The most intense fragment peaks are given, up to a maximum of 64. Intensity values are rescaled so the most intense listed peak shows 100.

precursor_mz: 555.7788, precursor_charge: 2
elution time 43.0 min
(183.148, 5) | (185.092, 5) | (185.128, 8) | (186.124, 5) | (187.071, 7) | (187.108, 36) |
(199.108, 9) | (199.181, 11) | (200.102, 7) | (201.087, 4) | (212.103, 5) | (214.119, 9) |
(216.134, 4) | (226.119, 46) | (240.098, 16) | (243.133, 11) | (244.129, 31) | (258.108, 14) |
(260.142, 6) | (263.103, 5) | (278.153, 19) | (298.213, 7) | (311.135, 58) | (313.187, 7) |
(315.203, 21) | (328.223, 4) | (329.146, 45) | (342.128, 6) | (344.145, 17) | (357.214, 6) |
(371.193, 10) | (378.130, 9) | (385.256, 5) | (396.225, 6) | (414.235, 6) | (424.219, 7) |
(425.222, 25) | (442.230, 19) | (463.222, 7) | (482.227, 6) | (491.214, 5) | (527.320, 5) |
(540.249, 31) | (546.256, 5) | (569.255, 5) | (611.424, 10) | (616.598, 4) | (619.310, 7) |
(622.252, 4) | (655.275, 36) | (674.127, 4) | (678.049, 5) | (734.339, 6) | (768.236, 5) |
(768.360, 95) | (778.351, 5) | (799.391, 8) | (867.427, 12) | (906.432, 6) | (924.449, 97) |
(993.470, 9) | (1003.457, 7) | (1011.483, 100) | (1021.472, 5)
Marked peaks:
* 278.15 = y2
* 425.22 = y3
* 540.25 = y4
* 655.28 = y5
* 768.36 = y6
* 867.43 = y7
* 924.45 = y8
* 1011.48 = y9
* 187.11 = b2
* 244.13 = b3
* 260.14 = y2-H2O
* 906.43 = y8-H2O
* 993.47 = y9-H2O
* 226.12 = b3-H2O
* 216.13 = a3
* 263.10 = internal-DF
* 344.15 = internal-LDD
* 357.21 = internal-SGVL
* 378.13 = internal-DDF
* 491.21 = internal-LDDF
Plausible peptides:
1. VSGVLDDFMK: 99%
PTMs: none
Precursor error: +0.3 ppm
Intensity explained: 59%
Backbone bonds with an ion: 8 of 9
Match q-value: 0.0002
Protein match: Elongation factor Ts (tsf, Q8KBK7)
Position in protein: 261-270
Organism: Chlorobaculum tepidum

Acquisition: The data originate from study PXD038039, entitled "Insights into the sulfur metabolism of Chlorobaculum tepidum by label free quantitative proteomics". The sample was taken from Chlorobaculum tepidum TLS. Peptides were generated by digestion with trypsin. Spectra were acquired by HCD fragmentation.